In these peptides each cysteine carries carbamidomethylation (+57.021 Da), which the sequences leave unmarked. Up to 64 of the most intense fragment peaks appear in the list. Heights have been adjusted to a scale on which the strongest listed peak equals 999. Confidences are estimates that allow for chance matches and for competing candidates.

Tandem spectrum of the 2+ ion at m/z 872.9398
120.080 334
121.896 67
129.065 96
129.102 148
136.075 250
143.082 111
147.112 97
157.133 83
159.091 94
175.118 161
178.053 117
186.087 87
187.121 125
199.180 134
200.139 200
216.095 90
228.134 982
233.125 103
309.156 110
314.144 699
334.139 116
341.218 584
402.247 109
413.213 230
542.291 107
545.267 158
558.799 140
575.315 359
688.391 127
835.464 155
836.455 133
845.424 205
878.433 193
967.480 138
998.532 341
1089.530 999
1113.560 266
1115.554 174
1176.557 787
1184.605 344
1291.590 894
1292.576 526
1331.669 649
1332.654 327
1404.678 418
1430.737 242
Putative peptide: LNLLDSPFAEQDLNR (confidence 90%)
Chemical formula: C76H121N21O26
Theoretical neutral mass: 1743.8792 Da
Error: -8.1 ppm
Matched intensity: 46%
Measured neutral mass: 1743.865 Da
Residues whose order the peaks leave open: L1-N2, P7-F8, A9-D12, L13-N14
Peak annotations: Imm-F 120.080, y1 175.118, a2 200.139, b2 228.134, b3 341.218, y3 402.247, y9++ 545.267, y7 845.424, y9 1089.530, y10 1176.557, y11 1291.590, y12 1404.678
Looks chimeric with: NAQVFADYFLSQNVK, charge 2, m/z 872.44; its peaks: y1 147.112, b2 186.087, b3 314.144, b4 413.213, y5 575.315, y7 835.464, y8 998.532, y9 1113.560, y11 1331.669, y12 1430.737

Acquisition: The proteins underwent trypsin digestion. The instrument in this experiment was LTQ Orbitrap Elite; ions were fragmented by HCD.